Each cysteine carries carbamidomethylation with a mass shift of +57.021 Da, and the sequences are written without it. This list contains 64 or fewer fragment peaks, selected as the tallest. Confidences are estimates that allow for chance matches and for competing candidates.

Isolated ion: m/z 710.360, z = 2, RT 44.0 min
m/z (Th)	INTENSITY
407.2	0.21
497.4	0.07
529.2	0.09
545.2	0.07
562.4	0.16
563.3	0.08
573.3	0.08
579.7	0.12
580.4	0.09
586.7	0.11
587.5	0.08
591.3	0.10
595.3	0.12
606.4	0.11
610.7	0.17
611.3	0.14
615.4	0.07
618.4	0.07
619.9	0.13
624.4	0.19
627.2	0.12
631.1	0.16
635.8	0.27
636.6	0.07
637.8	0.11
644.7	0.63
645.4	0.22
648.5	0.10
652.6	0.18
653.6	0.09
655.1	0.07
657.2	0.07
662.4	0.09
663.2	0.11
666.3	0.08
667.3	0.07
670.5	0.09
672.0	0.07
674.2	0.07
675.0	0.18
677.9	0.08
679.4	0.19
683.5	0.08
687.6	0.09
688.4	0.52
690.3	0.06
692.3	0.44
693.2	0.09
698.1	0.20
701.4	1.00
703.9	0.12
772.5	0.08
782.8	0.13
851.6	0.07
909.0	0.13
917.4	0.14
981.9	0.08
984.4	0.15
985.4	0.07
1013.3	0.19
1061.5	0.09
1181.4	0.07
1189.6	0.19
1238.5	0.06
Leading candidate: APEFQQTDSGKVL - 99%
Mods: none
Formula: C62H98N16O22
Share of listed intensity explained: 16%
Cleavages seen: 7 of 12
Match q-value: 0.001
Protein's organism: Homo sapiens
Precursor neutral mass: 1418.705 Da
Annotation: a5 at 545.2, b5 at 573.3, y6 at 618.4, b12++ at 644.7, y12++ at 675.0, b6-H2O at 683.5, b8 at 917.4, b10 at 1061.5, b11 at 1189.6

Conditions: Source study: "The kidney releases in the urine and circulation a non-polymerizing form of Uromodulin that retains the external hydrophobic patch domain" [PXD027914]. The material is from Homo sapiens. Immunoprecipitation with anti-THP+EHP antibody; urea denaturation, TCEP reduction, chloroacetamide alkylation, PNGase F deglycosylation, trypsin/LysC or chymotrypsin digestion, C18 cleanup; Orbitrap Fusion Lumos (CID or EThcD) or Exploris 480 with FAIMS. Peptides were generated by digestion with chymotrypsin. For these spectra the fragmentation method was CID. Fragment m/z values are accurate only to about 0.5.